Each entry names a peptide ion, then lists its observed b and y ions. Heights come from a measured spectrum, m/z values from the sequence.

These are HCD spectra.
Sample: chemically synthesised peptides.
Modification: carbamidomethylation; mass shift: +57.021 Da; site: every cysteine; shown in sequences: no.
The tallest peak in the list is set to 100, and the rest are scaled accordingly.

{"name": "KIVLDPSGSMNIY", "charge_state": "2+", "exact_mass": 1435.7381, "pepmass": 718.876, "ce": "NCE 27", "mz": [1255.672,1142.587,1096.498,1028.544,983.414,897.504,868.387,810.472,771.334,753.451,684.302,666.419,628.339,571.797,569.366,514.776,454.339,449.256,409.208,341.255,295.165,242.186,182.081], "intensity": [10,100,1,28,3,26,16,6,1,5,1,1,51,32,49,4,25,6,2,14,20,6,22], "ann": ["b(12)+","b(11)+","y(10)+","b(10)+","y(9)+","b(9)+","y(8)+","b(8)+","y(7)+","b(7)+","y(6)+","b(6)+","b(12)++","b(11)++","b(5)+","b(10)++","b(4)+","b(9)++","y(3)+","b(3)+","y(2)+","b(2)+","y(1)+"]}

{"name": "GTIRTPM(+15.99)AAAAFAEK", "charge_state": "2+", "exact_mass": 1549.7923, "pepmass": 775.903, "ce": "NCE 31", "mz": [1404.694,1275.651,1204.614,1057.546,1022.498,986.509,915.472,707.372,636.335,602.811,565.298,529.277,494.261,493.758,458.239,347.193,276.155,147.113], "intensity": [25,24,38,100,24,45,14,18,24,23,50,87,92,96,83,84,73,90], "ann": ["b(14)+","b(13)+","b(12)+","b(11)+","y(10)+","b(10)+","b(9)+","y(7)+","y(6)+","b(12)++","y(5)+","b(11)++","y(4)+","b(10)++","b(9)++","y(3)+","y(2)+","y(1)+"]}

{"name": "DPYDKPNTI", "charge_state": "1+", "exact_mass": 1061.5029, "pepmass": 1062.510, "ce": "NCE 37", "mz": [491.177,444.245,376.150,213.087], "intensity": [41,15,100,69], "ann": ["b(4)+","y(4)+","b(3)+","b(2)+"]}

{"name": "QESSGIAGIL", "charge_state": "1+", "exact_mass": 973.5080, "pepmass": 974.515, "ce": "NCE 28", "mz": [843.421,730.337,717.414,673.315,602.278,489.194,486.329,432.173,373.245,345.140,302.207,258.108,245.186], "intensity": [40,78,8,40,70,86,7,19,19,45,6,100,11], "ann": ["b(9)+","b(8)+","y(8)+","b(7)+","b(6)+","b(5)+","y(5)+","b(4)+","y(4)+","b(3)+","y(3)+","b(2)+","y(2)+"]}